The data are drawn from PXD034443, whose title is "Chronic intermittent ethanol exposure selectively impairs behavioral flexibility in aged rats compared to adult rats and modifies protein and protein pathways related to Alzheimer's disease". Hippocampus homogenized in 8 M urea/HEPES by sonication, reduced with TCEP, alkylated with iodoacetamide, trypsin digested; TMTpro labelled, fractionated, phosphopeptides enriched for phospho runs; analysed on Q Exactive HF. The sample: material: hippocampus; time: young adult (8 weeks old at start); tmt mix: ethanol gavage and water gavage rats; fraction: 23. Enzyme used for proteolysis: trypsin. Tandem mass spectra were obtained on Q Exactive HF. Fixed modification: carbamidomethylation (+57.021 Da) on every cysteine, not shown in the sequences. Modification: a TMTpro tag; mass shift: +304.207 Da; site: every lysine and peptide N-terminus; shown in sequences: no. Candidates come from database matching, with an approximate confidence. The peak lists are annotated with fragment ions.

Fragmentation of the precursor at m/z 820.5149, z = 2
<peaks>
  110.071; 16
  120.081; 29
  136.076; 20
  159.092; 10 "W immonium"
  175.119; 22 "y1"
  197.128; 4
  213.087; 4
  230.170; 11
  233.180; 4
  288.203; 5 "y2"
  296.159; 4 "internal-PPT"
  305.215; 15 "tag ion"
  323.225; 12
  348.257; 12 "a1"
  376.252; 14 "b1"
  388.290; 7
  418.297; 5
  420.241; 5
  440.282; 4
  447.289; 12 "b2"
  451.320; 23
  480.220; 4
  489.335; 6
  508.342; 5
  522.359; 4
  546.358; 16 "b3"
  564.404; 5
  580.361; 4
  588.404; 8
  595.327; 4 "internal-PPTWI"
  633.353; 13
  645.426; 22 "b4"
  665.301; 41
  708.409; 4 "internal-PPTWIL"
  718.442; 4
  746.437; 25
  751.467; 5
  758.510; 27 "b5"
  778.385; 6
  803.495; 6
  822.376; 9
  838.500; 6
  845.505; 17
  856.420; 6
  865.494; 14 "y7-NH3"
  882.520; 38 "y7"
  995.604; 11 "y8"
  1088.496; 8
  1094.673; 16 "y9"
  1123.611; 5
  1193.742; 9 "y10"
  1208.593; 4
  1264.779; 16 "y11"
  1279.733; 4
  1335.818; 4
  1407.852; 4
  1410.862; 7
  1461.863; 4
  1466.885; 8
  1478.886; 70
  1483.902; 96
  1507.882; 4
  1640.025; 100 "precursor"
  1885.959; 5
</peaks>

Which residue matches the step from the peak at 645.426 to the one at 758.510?
The gap comes to 113.084. The residue that fits is leucine or isoleucine (L/I), residue mass 113.084.

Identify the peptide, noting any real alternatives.
1. AAVVIPPTWILR, secure

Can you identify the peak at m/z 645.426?
m/z 645.426 is due to b4, that is, the first 4 residues (AAVV), charge 1+.